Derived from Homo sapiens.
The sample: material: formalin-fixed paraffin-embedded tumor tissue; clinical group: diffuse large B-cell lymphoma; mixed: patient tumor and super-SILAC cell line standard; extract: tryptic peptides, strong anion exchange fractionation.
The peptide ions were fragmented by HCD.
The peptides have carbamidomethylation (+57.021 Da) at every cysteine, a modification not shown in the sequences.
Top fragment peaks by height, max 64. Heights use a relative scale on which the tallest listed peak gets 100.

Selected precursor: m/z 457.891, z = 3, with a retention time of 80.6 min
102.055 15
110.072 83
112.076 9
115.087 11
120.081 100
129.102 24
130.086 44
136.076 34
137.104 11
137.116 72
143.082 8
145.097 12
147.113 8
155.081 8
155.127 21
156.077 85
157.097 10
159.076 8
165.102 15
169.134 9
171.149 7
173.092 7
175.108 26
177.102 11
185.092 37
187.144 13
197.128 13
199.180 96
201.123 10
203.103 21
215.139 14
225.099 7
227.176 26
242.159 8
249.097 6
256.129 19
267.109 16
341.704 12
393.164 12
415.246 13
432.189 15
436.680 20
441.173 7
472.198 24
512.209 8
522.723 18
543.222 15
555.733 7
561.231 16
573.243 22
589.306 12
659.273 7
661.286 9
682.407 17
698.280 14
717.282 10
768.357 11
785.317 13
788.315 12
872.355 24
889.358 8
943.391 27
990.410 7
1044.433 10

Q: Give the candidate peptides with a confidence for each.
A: ILTTASSHEFEH
How sure: very strong, 99%

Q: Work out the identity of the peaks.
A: 120.081 = Imm-F | 199.180 = a2 | 156.077 = y1 | 110.072 = Imm-H | 185.092 = TT-18 internal | 943.391 = y8 | 175.108 = TT-28 internal | 227.176 = b2 | 472.198 = y8^2 | 872.355 = y7 | 573.243 = y10^2 | 203.103 = TT internal | 436.680 = y7^2 | 522.723 = y9^2 | 561.231 = y4 | 267.109 = y2-18 | 432.189 = y3 | 543.222 = y4-18 | 102.055 = Imm-E | 215.139 = LT internal | 698.280 = y5 | 197.128 = LT-18 internal | 785.317 = y6 | 187.144 = LT-28 internal | 393.164 = y6^2 | 145.097 = TA-28 internal | 1044.433 = y9 | 159.076 = AS internal | 155.081 = TA-18 internal | 173.092 = TA internal | 225.099 = SH internal | 441.173 = SSHE internal

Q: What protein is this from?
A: UTP--glucose-1-phosphate uridylyltransferase (UGP2, Q16851), residues 39 to 50.